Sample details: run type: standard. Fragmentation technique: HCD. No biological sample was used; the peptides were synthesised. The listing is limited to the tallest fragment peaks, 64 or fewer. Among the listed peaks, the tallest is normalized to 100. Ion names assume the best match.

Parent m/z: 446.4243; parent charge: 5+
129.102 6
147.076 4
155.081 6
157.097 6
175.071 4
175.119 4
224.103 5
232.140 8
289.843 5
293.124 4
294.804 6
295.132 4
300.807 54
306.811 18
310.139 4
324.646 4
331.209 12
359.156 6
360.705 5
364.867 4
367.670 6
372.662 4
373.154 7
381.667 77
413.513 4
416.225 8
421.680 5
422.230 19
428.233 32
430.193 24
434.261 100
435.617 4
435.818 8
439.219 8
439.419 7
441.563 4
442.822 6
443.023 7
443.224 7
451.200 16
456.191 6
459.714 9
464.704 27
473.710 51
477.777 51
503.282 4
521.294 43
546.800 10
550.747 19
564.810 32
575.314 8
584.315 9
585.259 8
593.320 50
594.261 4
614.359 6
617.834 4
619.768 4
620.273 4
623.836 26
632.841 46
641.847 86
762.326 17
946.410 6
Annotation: {"175.119": "y1", "232.140": "y2", "331.209": "y3", "614.359": "y6", "434.261": "y8++", "289.843": "y8+++", "477.777": "y9++", "521.294": "y10++", "564.810": "y11++", "593.320": "y12++", "641.847": "y13++", "428.233": "y13+++", "324.646": "b6++", "762.326": "b7", "381.667": "b7++", "430.193": "b8++", "946.410": "b9", "473.710": "b9++", "550.747": "b11++", "594.261": "b12++", "584.315": "y12-H2O++", "632.841": "y13-H2O++", "372.662": "b7-H2O++", "373.154": "b7-NH3++", "421.680": "b8-NH3++", "464.704": "b9-H2O++", "585.259": "b12-H2O++", "442.822": "precursor-H2O^5", "443.023": "precursor-NH3^5", "129.102": "internal-VG-CO", "147.076": "internal-SS-CO", "155.081": "internal-PG", "157.097": "internal-VG", "175.071": "internal-SS", "359.156": "internal-SSSP", "443.224": "precursor-NH3^5 isotope"}
Top candidate: GTHHSQNPSPGSSSPRPSVVGR (confidence 99%)
Formula: C91H146N34O32
Calculated mass: 2227.0842 Da
Error: +0.4 ppm
Residues the ladder does not order: G1-Q6, P15-R16, P17-V19